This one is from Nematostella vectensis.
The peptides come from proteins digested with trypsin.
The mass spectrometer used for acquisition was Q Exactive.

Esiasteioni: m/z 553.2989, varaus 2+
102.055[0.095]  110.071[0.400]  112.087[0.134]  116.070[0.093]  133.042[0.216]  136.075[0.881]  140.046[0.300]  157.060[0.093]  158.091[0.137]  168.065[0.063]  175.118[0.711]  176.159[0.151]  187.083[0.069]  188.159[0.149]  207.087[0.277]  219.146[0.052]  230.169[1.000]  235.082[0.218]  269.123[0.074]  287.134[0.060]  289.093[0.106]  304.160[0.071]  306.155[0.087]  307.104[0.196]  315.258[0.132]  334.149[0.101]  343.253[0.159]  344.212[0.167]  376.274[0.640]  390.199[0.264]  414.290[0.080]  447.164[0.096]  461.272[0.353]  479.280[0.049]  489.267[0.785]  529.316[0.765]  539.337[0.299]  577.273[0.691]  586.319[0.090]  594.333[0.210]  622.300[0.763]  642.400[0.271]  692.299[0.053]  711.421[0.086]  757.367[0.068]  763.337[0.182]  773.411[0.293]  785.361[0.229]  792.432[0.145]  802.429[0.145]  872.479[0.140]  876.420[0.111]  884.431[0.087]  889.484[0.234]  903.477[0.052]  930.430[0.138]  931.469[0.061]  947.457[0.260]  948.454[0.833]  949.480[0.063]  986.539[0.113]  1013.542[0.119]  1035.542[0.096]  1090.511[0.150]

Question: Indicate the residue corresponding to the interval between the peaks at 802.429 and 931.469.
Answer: Spacing 129.040 -> glutamate (E), residue mass 129.043.

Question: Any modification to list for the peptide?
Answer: Yes, it bears a TMT 6/10/11-plex tag on the N-terminus and carbamidomethylation on C5.

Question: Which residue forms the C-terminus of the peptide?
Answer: Arginine (R)

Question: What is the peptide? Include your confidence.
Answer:
1. [TMT6plex]-LADLC[Carbamidomethyl]ER | near certain

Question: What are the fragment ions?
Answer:
175.118  y1
304.160  y2
577.273  y4
692.299  y5
763.337  y6
343.253  b1
414.290  b2
529.316  b3
642.400  b4
802.429  b5
931.469  b6
158.091  y1-NH3
287.134  y2-NH3
447.164  y3-NH3
315.258  a1
903.477  a6
102.055  immonium E
112.087  immonium R-NH3
133.042  immonium C(cam)
230.169  intact tag

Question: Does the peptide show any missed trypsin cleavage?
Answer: Count: 0.

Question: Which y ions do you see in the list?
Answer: y1, y2, y4, y5 and y6.